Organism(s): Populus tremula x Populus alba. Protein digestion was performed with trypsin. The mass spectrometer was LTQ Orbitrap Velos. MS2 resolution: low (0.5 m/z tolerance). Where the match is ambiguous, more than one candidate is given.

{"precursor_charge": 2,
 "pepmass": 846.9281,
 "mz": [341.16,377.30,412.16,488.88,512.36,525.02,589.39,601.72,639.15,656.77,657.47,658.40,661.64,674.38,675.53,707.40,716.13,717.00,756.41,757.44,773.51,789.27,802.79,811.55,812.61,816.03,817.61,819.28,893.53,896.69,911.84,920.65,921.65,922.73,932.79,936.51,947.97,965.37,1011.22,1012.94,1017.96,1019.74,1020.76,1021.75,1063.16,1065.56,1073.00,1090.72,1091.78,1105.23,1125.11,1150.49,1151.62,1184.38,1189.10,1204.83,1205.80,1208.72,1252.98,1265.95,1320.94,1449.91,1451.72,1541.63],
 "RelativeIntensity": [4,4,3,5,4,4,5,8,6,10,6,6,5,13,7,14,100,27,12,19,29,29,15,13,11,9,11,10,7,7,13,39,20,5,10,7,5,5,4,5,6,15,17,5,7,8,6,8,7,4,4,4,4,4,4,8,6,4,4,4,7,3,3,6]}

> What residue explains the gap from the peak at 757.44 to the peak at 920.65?
The gap is 163.21, which matches tyrosine (Y), residue mass 163.06.

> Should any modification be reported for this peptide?
No, none to report.

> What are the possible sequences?
FDPENAVYTLDALPK, near certain, 99%

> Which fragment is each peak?
657.47 (b6-17) | 674.38 (b6) | 675.53 (b6 isotope) | 716.13 (y13(2+)) | 756.41 (b7-17) | 757.44 (y7) | 773.51 (b7) | 920.65 (y8) | 921.65 (y8 isotope) | 936.51 (b8) | 1019.74 (y9) | 1090.72 (y10) | 1091.78 (y10 isotope) | 1204.83 (y11) | 1205.80 (y11 isotope) | 1449.91 (b13)

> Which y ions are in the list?
y7, y8, y9, y10, y11 and y13.

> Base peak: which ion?
The peak at m/z 716.13 is y13(2+): the last 13 residues (PENAVYTLDALPK), charge 2+.

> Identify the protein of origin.
Uncharacterized protein (D5086_011492, A0ACC4CCE0), residues 385 to 399 (shared; other genes: 1).

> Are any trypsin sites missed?
The peptide contains none.